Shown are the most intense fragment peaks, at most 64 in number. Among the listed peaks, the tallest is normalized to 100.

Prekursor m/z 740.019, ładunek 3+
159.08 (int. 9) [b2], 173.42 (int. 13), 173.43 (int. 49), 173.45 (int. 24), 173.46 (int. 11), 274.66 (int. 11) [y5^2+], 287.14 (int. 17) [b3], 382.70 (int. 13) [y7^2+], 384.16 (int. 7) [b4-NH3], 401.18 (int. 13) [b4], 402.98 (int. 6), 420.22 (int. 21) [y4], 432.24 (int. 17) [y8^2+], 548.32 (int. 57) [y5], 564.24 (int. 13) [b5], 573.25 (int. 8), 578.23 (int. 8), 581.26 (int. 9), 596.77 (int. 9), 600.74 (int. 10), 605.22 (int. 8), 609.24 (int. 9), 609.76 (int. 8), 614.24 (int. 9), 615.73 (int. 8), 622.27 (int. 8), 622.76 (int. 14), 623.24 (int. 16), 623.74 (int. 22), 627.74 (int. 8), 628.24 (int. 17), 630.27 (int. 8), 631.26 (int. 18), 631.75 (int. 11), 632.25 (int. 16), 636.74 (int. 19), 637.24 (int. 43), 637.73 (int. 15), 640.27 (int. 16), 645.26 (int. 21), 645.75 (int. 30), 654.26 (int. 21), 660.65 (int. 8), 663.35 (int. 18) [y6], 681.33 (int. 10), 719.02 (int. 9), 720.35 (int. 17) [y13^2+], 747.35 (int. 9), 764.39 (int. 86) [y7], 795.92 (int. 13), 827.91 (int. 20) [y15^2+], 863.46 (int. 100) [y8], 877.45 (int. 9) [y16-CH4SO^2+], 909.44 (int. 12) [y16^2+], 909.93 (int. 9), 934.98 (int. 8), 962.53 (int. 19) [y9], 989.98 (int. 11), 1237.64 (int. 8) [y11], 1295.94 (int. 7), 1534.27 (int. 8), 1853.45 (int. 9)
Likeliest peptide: TGQNYSKSDM(+15.99)QVVTDKGSTR
Confidence in the match: confident, 99%
Elemental formula: C89H148N28O36S; Calculated mass: 2217.0332 Da; Bonds covered: 12 of 19; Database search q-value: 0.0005; Protein match: Nitroreductase-family protein (CD630_11250, Q18AY4); Location: 154-173; Precursor neutral mass: 2217.035 Da; Order not fixed by the main ion series: T1-G2, S6-K7, S8-D9, M10-Q11, G17-R20

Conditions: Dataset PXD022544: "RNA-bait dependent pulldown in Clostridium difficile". The sample derives from Clostridioides difficile 630. Recorded for this sample: strain: 630; material: cell lysate; extract: RNA-bait pull-down eluate (streptavidin beads). Digestion protease: trypsin. Fragment spectra were generated by HCD and measured on Orbitrap Fusion.